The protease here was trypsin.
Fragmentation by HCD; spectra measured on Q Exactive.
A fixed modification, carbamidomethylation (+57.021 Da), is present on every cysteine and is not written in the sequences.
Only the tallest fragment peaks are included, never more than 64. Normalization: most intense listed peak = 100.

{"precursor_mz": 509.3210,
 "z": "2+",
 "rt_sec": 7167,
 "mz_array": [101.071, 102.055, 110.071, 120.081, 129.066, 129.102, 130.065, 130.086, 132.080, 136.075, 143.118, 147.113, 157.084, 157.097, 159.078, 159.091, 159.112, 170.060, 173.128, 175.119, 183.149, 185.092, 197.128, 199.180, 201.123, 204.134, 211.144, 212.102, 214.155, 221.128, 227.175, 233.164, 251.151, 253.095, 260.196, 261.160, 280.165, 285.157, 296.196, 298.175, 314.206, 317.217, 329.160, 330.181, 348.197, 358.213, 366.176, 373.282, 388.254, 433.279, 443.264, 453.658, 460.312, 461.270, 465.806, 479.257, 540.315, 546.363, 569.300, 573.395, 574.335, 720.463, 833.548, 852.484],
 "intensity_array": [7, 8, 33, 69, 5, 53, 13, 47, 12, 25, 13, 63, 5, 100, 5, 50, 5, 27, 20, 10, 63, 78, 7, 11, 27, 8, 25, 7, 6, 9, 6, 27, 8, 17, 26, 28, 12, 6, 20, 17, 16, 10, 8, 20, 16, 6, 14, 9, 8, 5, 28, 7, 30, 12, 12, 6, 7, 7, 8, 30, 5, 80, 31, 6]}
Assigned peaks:
120.081,immonium F
129.102,y1-H2O
130.086,y1-NH3
147.113,y1
157.097,a2
173.128,internal-IS-CO
183.149,internal-PI-CO
185.092,b2
199.180,internal-LL-CO
201.123,internal-IS
211.144,internal-PI
227.175,internal-LL
233.164,internal-IF-CO
260.196,y2
261.160,internal-IF
280.165,b3-H2O
296.196,internal-ISL-H2O
298.175,b3
314.206,internal-ISL
358.213,internal-PIF
373.282,y3
460.312,y4
465.806,y8++
540.315,b5-H2O
573.395,y5
720.463,y6
833.548,y7
Ranking: {"SPIFISLLK": "99%"}
Mods: none
Explained intensity: 67%
Cleavages seen: 8 of 8
From protein: Inositol hexakisphosphate and diphosphoinositol-pentakisphosphate kinase (DASC09_048720, A0AAV5QSJ4)
Residues: 549-557
Observed mass: 1016.627 Da
Order not shown by the fragments: none